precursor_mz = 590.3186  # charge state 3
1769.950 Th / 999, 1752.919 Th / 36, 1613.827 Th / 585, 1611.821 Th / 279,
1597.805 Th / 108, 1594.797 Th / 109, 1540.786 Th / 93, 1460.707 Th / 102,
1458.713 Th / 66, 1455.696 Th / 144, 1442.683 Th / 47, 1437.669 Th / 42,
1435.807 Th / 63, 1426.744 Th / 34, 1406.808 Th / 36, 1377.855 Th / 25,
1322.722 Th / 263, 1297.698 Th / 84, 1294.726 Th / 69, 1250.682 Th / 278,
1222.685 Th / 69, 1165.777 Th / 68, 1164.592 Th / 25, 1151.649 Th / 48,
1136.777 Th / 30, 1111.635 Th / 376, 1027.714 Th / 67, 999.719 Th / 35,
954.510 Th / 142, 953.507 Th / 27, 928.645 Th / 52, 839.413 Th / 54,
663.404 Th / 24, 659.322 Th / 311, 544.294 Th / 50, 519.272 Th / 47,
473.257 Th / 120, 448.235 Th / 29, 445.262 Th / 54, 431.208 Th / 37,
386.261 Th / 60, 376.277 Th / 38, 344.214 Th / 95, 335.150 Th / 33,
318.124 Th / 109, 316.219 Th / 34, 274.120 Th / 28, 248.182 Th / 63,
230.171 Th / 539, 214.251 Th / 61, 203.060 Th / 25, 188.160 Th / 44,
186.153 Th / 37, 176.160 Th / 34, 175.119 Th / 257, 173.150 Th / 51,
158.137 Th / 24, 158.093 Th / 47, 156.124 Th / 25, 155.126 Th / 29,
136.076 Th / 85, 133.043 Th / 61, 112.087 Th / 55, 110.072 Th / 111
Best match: [TMT6plex]-NEADYK[TMT6plex]AALC[Carbamidomethyl]R
Probability correct: 99%
PTMs: a TMT 6/10/11-plex tag on the N-terminus, a TMT 6/10/11-plex tag on K6 and carbamidomethylation on C10
Formula: C70[13C]8H127N19[15N]2O23S
Calculated mass: 1767.9343 Da
Error: -0.2 ppm
Intensity explained: 33%
Bond coverage: 8 of 10
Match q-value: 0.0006
Protein match: RNA-binding protein 12 (RBM12, Q9NTZ6)
Location: 480-490
Protein's organism: Homo sapiens
Residues the ladder does not order: Y5-A7
Ions assigned: y1 (175.12); y2 (335.15); y3 (448.24); y4 (519.27); b1 (344.21); b2 (473.26); b3 (544.29); b4 (659.32); b7 (1250.68); y1-NH3 (158.09); y2-NH3 (318.12); y3-NH3 (431.21); a1 (316.22); a2 (445.26); a7 (1222.69); internal-YK[TMT6plex]AA (663.40); Imm-R-NH3 (112.09); Imm-C(cam) (133.04); Imm-Y (136.08); whole tag (230.17)

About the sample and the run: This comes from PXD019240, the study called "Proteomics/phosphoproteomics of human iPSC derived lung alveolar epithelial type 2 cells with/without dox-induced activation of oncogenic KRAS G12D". Origin (species): Homo sapiens. Sample conditions: strain: iPSC line with NKX2-1 GFP and SFTPC tdTomato reporters; material: iPSC-derived alveolar epithelial type 2 cells; genotype: doxycycline-inducible KRAS G12D in AAVS1; extract: whole proteome; tmt mix: doxycycline vs vehicle. Proteolysis: trypsin. Acquired on Q Exactive HF-X. Fragment peaks have been charge-reduced to 1+ wherever their charge could be determined.